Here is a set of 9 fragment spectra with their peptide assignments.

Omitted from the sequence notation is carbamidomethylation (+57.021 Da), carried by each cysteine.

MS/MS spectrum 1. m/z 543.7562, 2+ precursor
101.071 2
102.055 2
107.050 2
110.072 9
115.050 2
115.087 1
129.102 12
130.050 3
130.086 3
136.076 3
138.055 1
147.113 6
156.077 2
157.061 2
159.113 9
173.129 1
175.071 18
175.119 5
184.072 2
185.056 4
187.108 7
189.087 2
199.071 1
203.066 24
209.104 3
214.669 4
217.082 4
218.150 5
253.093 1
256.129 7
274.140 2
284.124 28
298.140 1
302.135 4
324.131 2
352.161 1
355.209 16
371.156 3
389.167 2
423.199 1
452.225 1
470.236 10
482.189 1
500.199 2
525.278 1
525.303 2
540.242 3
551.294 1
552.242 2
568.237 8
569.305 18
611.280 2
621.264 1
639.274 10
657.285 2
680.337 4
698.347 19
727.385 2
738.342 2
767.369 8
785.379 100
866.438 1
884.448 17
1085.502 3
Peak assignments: Imm-E at 102.055, Imm-H at 110.072, y1-H2O at 129.102, y1-NH3 at 130.086, y1 at 147.113, int. SV-CO at 159.113, a2 at 175.071, b2-H2O at 185.056, int. SV at 187.108, int. SE-CO at 189.087, int. SE-H2O at 199.071, b2 at 203.066, int. HA at 209.104, int. SE at 217.082, y2 at 218.150, int. DH at 253.093, a3 at 274.140, b3-H2O at 284.124, b3 at 302.135, int. DHA at 324.131, int. VDH at 352.161, y3 at 355.209, b4-H2O at 371.156, b4 at 389.167, int. VDHA at 423.199, y4-H2O at 452.225, y4 at 470.236, b5-H2O at 500.199, y5-H2O at 551.294, y5 at 569.305, y6-H2O at 680.337, y6 at 698.347, y7-H2O at 767.369, y7 at 785.379, y8-H2O at 866.438, y8 at 884.448
Suggested sequence: DSVSEVDHAK
ID confidence: near certain, 99%
Modifications: none | Chemical formula: C44H71N13O19 | Explained intensity: 82% | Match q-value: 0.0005 | Measured neutral mass: 1085.498 Da | Residues the ladder does not order: D1-S2

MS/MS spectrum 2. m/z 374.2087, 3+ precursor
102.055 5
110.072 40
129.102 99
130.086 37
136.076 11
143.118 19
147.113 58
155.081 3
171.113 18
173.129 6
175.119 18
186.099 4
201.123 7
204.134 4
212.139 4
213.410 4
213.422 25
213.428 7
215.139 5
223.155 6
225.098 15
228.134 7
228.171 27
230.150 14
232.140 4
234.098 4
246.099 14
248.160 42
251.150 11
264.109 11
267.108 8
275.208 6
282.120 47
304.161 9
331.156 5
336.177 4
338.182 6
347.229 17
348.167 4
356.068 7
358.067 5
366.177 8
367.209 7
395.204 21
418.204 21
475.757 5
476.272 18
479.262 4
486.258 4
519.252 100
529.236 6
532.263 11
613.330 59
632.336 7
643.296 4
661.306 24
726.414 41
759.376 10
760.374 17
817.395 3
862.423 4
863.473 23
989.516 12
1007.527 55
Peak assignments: Imm-E at 102.055, Imm-H at 110.072, y1-H2O at 129.102, y1-NH3 at 130.086, a2 at 143.118, y1 at 147.113, b2 at 171.113, int. VT-CO at 173.129, int. VT at 201.123, int. HI-CO at 223.155, int. SH at 225.098, a3 at 230.150, y2 at 248.160, int. HI at 251.150, int. GSH-H2O at 264.109, int. HE at 267.108, int. GSH at 282.120, int. SHI at 338.182, y3 at 347.229, int. HEV-H2O at 348.167, int. HEV at 366.177, a4 at 367.209, b4 at 395.204, y8++ at 475.757, y4 at 476.272, int. IHEV at 479.262, y5 at 613.330, y6 at 726.414, y7 at 863.473, y9-H2O at 989.516, y9 at 1007.527
Suggested sequence: LGSHIHEVTK
ID confidence: near certain, 99%
Modifications: none | Chemical formula: C49H81N15O15 | Explained intensity: 65% | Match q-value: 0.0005 | Measured neutral mass: 1119.604 Da | Residues the ladder does not order: none

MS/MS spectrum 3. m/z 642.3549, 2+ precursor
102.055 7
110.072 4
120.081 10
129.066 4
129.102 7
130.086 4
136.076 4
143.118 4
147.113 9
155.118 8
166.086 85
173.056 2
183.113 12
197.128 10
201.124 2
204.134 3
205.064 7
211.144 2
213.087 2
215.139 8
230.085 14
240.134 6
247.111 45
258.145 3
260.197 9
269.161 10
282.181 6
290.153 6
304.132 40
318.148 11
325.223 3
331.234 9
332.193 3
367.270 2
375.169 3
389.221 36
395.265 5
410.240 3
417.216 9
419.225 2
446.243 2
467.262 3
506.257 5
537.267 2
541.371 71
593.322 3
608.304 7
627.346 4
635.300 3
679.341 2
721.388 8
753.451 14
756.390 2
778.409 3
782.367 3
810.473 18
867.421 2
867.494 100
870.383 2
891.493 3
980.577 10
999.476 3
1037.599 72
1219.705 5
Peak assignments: y1-H2O at 129.102, y1-NH3 at 130.086, y1 at 147.113, b2-CH4SO at 183.113, int. M(ox)G at 205.064, int. PL at 211.144, int. PD at 213.087, b3-CH4SO at 240.134, b2 at 247.111, y2 at 260.197, int. PLA at 282.181, b3 at 304.132, int. M(ox)GI at 318.148, y3 at 331.234, int. M(ox)GIG at 375.169, a4 at 389.221, int. PLAL at 395.265, b5-CH4SO at 410.240, b4 at 417.216, b6-CH4SO at 467.262, y5 at 541.371, b8-CH4SO at 679.341, y7 at 753.451, y8 at 810.473, y9 at 867.494, y10 at 980.577, y11 at 1037.599
Suggested sequence: VM(ox)GIGGPDPLALK
ID confidence: near certain, 99%
Modifications: oxidation on M2 | Chemical formula: C57H98N14O17S | Explained intensity: 68% | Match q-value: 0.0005 | Measured neutral mass: 1282.695 Da | Residues the ladder does not order: V1-M2, P7-D8, P9-L10

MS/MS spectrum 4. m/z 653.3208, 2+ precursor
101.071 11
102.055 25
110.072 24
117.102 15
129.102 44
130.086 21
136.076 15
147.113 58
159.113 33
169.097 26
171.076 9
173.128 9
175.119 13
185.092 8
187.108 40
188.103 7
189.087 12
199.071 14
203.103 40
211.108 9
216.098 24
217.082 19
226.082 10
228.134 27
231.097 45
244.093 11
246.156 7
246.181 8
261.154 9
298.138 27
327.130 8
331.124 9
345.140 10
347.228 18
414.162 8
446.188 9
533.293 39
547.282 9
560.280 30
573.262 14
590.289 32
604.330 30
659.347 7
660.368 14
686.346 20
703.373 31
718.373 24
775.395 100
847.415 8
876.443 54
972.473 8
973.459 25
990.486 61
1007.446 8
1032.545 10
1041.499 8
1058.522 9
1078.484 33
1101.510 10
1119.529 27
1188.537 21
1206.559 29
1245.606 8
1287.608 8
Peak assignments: Imm-E at 102.055, y1-H2O at 129.102, y1-NH3 at 130.086, y1 at 147.113, a2 at 159.113, b2-H2O at 169.097, b2 at 187.108, int. NT-CO at 188.103, int. SE-CO at 189.087, int. SE-H2O at 199.071, int. ET-CO at 203.103, int. NT at 216.098, int. SE at 217.082, int. EN-H2O at 226.082, int. ET at 231.097, int. EN at 244.093, y2 at 246.181, b3-H2O at 298.138, int. ENT-H2O at 327.130, int. SEN at 331.124, int. ENT at 345.140, y3 at 347.228, y5 at 533.293, y6 at 604.330, y7 at 718.373, y8 at 775.395, y9 at 876.443, y10-H2O at 972.473, y10-NH3 at 973.459, y10 at 990.486, y11-H2O at 1101.510, y11 at 1119.529, y12 at 1206.559
Suggested sequence: VSENTGNAGETVK
ID confidence: near certain, 99%
Modifications: none | Chemical formula: C52H88N16O23 | Explained intensity: 67% | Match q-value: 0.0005 | Measured neutral mass: 1304.627 Da | Residues the ladder does not order: G9-E10

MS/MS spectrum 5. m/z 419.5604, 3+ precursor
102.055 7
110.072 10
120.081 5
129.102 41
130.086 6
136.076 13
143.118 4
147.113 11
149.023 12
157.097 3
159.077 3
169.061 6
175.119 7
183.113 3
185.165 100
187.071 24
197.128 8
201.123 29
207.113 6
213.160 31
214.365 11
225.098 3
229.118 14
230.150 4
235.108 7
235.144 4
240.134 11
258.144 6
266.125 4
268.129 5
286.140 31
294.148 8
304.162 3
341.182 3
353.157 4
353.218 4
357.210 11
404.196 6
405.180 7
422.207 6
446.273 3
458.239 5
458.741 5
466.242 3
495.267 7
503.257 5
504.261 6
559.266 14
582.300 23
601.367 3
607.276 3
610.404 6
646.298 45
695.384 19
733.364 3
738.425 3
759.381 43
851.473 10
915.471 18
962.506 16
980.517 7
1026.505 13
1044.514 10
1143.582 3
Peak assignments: Imm-E at 102.055, Imm-H at 110.072, y1-H2O at 129.102, y1-NH3 at 130.086, y1 at 147.113, int. GV at 157.097, int. EG-CO at 159.077, int. EG-H2O at 169.061, int. LS-H2O at 183.113, a2 at 185.165, int. EG at 187.071, int. LS at 201.123, b2 at 213.160, int. SH at 225.098, int. VE at 229.118, y2-CH4SO at 230.150, int. HQ at 266.125, int. VEG-H2O at 268.129, int. VEG at 286.140, y2 at 294.148, int. SHQ at 353.157, y3-H2O at 404.196, y3-NH3 at 405.180, y3 at 422.207, y8++ at 458.239, y8++ isotope at 458.741, int. LSHQ at 466.242, y4-CH4SO at 495.267, y4 at 559.266, y5-CH4SO at 582.300, y5 at 646.298, y6-CH4SO at 695.384, y6 at 759.381, y8-CH4SO at 851.473, y8 at 915.471, y9-CH4SO at 980.517, y9-H2O at 1026.505, y9 at 1044.514, y10 at 1143.582
Suggested sequence: IVEGVLSHQM(ox)K
ID confidence: near certain, 99%
Modifications: oxidation on M10 | Chemical formula: C54H93N15O17S | Explained intensity: 78% | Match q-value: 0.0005 | Measured neutral mass: 1255.659 Da | Residues the ladder does not order: G4-V5

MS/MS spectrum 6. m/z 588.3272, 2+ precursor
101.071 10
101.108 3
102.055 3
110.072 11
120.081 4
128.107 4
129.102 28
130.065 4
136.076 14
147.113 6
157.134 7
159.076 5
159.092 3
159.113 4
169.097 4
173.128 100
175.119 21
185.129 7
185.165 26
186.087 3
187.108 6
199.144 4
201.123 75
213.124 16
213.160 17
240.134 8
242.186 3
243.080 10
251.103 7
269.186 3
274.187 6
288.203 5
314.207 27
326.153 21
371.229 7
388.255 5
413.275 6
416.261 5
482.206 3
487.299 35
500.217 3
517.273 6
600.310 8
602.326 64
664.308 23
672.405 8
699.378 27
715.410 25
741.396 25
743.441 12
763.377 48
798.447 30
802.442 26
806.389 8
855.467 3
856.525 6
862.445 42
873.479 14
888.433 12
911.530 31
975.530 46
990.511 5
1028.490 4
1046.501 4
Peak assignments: Imm-E at 102.055, a2 at 173.128, y1 at 175.119, b2 at 201.123, y2 at 274.187, b3 at 314.207, b4 at 413.275, y4 at 517.273, y5-CH4SO at 600.310, y5 at 664.308, y6-CH4SO at 699.378, y6 at 763.377, y7-CH4SO at 798.447, y7 at 862.445, y8-CH4SO at 911.530, y8 at 975.530
Suggested sequence: TVIVVM(ox)NEVR
ID confidence: near certain, 99%
Modifications: oxidation on M6 | Chemical formula: C50H90N14O16S | Explained intensity: 49% | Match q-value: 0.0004 | Measured neutral mass: 1174.640 Da | Residues the ladder does not order: T1-V2, N7-E8

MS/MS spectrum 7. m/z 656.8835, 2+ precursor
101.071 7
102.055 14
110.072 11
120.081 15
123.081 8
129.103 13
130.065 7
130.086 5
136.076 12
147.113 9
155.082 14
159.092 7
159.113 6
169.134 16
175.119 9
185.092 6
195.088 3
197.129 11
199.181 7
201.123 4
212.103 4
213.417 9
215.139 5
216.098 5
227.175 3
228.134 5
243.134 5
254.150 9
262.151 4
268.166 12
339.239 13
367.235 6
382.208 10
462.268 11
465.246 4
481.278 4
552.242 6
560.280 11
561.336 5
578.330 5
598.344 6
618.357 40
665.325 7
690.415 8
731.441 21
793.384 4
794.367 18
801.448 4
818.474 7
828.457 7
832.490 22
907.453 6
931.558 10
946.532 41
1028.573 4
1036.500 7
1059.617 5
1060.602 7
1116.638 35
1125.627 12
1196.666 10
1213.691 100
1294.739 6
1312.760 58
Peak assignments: int. PG at 155.082, a2 at 169.134, y1 at 175.119, b2 at 197.129, int. SL at 201.123, int. TL at 215.139, int. NT at 216.098, int. LN at 228.134, b3 at 254.150, y2 at 262.151, int. PGL at 268.166, a4 at 339.239, b4 at 367.235, int. PGLN at 382.208, y4 at 462.268, b5 at 481.278, y5 at 561.336, y12-H2O++ at 598.344, y6 at 618.357, y7 at 731.441, y8 at 832.490, y9 at 946.532, y10 at 1059.617, y11 at 1116.638, y12-NH3 at 1196.666, y12 at 1213.691, parent at 1312.760
Suggested sequence: VPGLNTLGVSLSR
ID confidence: near certain, 99%
Modifications: none | Chemical formula: C57H101N17O18 | Explained intensity: 63% | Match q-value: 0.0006 | Measured neutral mass: 1311.752 Da | Residues the ladder does not order: S10-L11

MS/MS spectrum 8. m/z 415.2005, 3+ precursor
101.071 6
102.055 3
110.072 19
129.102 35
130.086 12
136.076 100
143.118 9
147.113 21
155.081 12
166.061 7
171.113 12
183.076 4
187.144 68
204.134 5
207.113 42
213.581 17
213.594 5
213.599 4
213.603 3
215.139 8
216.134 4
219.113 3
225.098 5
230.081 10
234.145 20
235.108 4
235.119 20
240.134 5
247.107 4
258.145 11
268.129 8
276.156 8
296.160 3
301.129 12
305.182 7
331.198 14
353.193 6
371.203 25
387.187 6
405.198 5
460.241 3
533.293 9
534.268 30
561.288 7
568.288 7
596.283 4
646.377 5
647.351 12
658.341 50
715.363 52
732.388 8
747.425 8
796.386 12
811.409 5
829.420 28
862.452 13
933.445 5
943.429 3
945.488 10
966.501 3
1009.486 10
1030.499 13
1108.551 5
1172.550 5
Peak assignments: Imm-E at 102.055, y1-H2O at 129.102, y1-NH3 at 130.086, Imm-Y at 136.076, y1 at 147.113, a2 at 207.113, b2 at 235.108, y2-H2O at 258.145, y2 at 276.156, y3-H2O at 387.187, y3 at 405.198, y4 at 533.293, y5 at 646.377, y6 at 747.425, y7 at 862.452, y8-CH4SO at 945.488, y8 at 1009.486, y9-CH4SO at 1108.551, y9 at 1172.550
Suggested sequence: AYM(ox)DTIKEEK
ID confidence: near certain, 99%
Modifications: oxidation on M3 | Chemical formula: C53H86N12O20S | Explained intensity: 35% | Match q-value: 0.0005 | Measured neutral mass: 1242.580 Da | Residues the ladder does not order: none

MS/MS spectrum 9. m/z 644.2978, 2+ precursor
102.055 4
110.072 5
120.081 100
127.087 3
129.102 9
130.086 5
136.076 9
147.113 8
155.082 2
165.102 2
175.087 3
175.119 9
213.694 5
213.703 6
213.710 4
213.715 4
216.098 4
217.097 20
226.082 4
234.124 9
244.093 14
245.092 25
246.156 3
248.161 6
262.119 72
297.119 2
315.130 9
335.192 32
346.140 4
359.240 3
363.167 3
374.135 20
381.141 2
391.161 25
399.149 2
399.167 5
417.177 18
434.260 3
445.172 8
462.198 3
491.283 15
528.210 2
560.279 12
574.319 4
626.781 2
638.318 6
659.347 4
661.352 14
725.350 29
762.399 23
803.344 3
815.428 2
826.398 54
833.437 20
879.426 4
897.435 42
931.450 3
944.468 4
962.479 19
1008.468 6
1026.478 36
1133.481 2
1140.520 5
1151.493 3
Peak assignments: Imm-E at 102.055, Imm-F at 120.081, y1-H2O at 129.102, y1-NH3 at 130.086, y1 at 147.113, int. NE-CO at 216.098, int. NE-H2O at 226.082, a2 at 234.124, int. NE at 244.093, b2-NH3 at 245.092, y2 at 248.161, b2 at 262.119, int. NEA-H2O at 297.119, int. NEA at 315.130, y3 at 335.192, a3 at 363.167, b3-NH3 at 374.135, b3 at 391.161, y4 at 434.260, b4-NH3 at 445.172, b4 at 462.198, y5 at 491.283, y6-CH4SO at 574.319, y6 at 638.318, y7-CH4SO at 661.352, y7 at 725.350, y8-CH4SO at 762.399, y8 at 826.398, y9-CH4SO at 833.437, y9-H2O at 879.426, y9 at 897.435, y10-CH4SO at 962.479, y10-H2O at 1008.468, y10 at 1026.478, y11 at 1140.520
Suggested sequence: FNEATSM(ox)GVSTK
ID confidence: near certain, 99%
Modifications: oxidation on M7 | Chemical formula: C53H86N14O21S | Explained intensity: 81% | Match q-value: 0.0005 | Measured neutral mass: 1286.581 Da | Residues the ladder does not order: none

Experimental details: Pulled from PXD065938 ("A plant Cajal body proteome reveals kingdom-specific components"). Sampled organism(s): Nicotiana benthamiana. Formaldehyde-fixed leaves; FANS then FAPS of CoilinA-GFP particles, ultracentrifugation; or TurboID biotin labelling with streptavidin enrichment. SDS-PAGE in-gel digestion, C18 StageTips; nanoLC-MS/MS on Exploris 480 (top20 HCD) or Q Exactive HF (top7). The protease here was trypsin. Fragment peaks have been charge-reduced to 1+ wherever their charge could be determined.